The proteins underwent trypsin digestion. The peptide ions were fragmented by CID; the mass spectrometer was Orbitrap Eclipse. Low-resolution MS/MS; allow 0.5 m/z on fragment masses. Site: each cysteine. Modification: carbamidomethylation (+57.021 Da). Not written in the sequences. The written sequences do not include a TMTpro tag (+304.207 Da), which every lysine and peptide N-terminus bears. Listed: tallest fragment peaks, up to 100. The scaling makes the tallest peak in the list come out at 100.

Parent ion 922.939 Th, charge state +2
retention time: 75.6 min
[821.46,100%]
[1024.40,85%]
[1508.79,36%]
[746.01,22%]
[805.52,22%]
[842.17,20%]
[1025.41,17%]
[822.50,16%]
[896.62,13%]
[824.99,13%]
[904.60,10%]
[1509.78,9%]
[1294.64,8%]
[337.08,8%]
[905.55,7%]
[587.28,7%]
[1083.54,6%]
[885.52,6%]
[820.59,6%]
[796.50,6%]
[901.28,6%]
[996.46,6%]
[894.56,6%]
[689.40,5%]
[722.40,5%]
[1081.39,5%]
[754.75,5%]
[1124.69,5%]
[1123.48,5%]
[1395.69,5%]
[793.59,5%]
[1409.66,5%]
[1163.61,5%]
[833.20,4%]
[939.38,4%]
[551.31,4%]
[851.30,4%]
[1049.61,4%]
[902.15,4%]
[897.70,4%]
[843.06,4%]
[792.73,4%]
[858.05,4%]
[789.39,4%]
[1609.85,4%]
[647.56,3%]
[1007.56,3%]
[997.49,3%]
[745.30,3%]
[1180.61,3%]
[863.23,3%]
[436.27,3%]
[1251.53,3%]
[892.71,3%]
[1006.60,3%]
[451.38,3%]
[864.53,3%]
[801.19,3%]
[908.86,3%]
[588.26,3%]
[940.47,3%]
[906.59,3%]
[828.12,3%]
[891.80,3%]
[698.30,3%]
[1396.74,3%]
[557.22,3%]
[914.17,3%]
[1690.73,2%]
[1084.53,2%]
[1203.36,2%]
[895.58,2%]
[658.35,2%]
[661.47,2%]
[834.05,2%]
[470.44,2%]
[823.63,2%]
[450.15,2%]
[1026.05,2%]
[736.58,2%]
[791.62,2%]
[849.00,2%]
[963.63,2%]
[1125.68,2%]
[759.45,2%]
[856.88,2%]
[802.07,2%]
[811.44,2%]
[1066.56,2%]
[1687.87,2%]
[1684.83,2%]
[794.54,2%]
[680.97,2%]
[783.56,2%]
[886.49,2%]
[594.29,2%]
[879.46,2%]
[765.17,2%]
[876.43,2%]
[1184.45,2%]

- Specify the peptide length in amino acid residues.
  Residue count: 14.

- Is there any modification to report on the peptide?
  Nope.

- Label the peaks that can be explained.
  337.08 = y3; 436.27 = b1; 450.15 = y4; 551.31 = y5; 594.29 = b3; 722.40 = b4; 821.46 = b5; 822.50 = b5 isotope; 1024.40 = y9; 1025.41 = y9 isotope; 1049.61 = b7; 1123.48 = y10; 1163.61 = b8; 1251.53 = y11; 1294.64 = b9; 1395.69 = b10; 1396.74 = b10 isotope; 1409.66 = y13; 1508.79 = b11; 1509.78 = b11 isotope; 1609.85 = b12

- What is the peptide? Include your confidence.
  {"MSAQVPMNMTITGC": "99%"}

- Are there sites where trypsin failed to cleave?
  Zero.

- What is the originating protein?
  Sideroflexin-1 (SFXN1, Q9H9B4), residues 93 to 106; it is shared, with other genes numbering 1.